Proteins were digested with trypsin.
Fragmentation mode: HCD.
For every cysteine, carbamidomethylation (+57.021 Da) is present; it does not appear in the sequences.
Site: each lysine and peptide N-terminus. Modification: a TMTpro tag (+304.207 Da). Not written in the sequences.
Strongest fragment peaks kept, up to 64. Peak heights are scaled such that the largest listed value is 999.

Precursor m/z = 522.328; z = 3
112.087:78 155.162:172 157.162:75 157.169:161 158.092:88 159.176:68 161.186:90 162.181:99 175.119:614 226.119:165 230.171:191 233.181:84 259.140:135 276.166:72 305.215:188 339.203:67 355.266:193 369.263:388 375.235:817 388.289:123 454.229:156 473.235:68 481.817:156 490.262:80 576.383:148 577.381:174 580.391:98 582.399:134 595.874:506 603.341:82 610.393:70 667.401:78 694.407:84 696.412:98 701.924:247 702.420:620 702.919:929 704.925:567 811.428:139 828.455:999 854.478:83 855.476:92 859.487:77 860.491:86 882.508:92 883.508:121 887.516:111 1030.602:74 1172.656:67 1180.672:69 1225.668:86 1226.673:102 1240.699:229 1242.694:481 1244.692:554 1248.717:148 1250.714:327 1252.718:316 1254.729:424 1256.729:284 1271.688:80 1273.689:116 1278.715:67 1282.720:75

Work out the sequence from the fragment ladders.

Precursor m/z = 522.328, charge = 3+, neutral mass = 1563.962 Da.

From the C-terminus, the y series, with water plus one proton (19.018) as its origin:
y1 175.119: +156.101 = R
y2 276.166: +101.047 = T
y3 375.235: +99.069 = V
y4 490.262: +115.027 = D
y5 603.341: +113.079 = L/I
y7 828.455: +225.114 = perhaps P + Q (order unknown)
From the final y ion to the full peptide (MH+): 736.51 = K(+304.21) with the terminal +304.21

Partial sequence: K{225.114}LDVTR. I and L are not distinguished.

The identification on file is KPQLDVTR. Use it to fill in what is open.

Gap 225.114 -> PQ (225.111)
Its calculated mass is 1563.959 Da, and the precursor gives 1563.962.

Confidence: 99%
What each peak is:
112.087 → imm. R-17
158.092 → y1-17
175.119 → y1
259.140 → y2-17
276.166 → y2
305.215 → tag ion
339.203 → int. PQL
369.263 → b1^2
375.235 → y3
454.229 → int. PQLD
473.235 → y4-17
481.817 → b3^2
490.262 → y4
595.874 → b5^2
603.341 → y5
811.428 → y7-17
828.455 → y7